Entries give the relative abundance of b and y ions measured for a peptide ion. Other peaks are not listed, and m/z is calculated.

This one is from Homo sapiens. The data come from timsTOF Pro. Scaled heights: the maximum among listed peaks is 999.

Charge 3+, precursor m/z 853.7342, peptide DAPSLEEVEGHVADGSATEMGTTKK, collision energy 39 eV
613.290	643	y12++
648.809	218	y13++
665.365	310	y6
742.325	678	b7
794.408	368	y7
795.383	999	y16++
859.904	321	y17++
895.455	362	y8
909.439	454	y18++
1038.481	212	y20++
1138.539	442	y22++
1187.066	471	y23++
1296.610	264	y13

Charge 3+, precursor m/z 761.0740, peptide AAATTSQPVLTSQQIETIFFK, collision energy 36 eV
315.166	999	b4
416.214	662	b5
441.250	463	y3
449.258	795	y7++
554.334	403	y4
631.305	746	b7
655.381	632	y5
784.424	367	y6
825.959	409	y14++
827.426	457	b9
897.508	674	y7
940.510	223	b10
1025.567	445	y8
1041.557	427	b11
1153.625	337	y9
1240.657	277	y10
1553.857	289	y13

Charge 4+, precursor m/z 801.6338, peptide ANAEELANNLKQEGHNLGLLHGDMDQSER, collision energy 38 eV
391.194	569	y3
537.717	779	y9++
628.294	999	b6
634.279	689	y5
679.312	829	y12++
765.320	579	y6
792.875	819	y14++
861.405	859	y15++
889.916	609	y16++
937.368	579	y8
1074.427	549	y9
1082.514	629	y19++
1296.654	90	b12

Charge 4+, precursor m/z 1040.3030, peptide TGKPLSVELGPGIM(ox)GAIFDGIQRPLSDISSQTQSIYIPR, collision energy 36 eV
548.319	999	y4
553.304	551	y9++
568.819	732	b12++
661.403	252	y5
748.435	566	y6
819.450	574	b17++
876.494	488	y7
925.535	606	b9
982.557	606	b10
1317.698	661	y23++

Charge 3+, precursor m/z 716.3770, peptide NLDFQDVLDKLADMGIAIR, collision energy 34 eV
228.134	558	b2
343.161	883	b3
359.240	854	y3
472.324	369	y4
490.230	485	b4
529.346	702	y5
594.798	536	b10++
601.832	594	y11++
618.288	362	b5
658.374	558	y12++
660.386	876	y6
707.908	890	y13++
733.315	615	b6
765.421	680	y14++
775.413	999	y7
829.451	536	y15++
832.384	514	b7
846.450	789	y8
902.985	615	y16++
945.468	427	b8
959.534	427	y9
960.498	963	y17++
1087.629	500	y10

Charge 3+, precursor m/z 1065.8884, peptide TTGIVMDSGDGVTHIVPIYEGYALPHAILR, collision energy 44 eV
353.722	590	y6++
472.324	401	y4
620.346	732	y11++
701.878	999	y12++
706.436	535	y6
806.946	527	y14++
819.520	810	y7
1110.642	433	y10
1239.661	71	y23++
1239.684	157	y11

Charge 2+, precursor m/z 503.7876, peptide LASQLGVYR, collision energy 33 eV
272.160	989	b3
494.272	999	y4
607.356	447	y5
669.393	361	b7
735.415	428	y6
822.447	609	y7
893.484	380	y8

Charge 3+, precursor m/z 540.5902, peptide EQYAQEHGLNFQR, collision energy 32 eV
258.108	999	b2
436.230	892	y7++
450.246	900	y3
564.289	578	y4
600.299	702	y10++
677.373	677	y5
681.831	883	y11++
734.394	834	y6
871.453	537	y7
1000.496	363	y8
1128.554	173	y9
1199.592	471	y10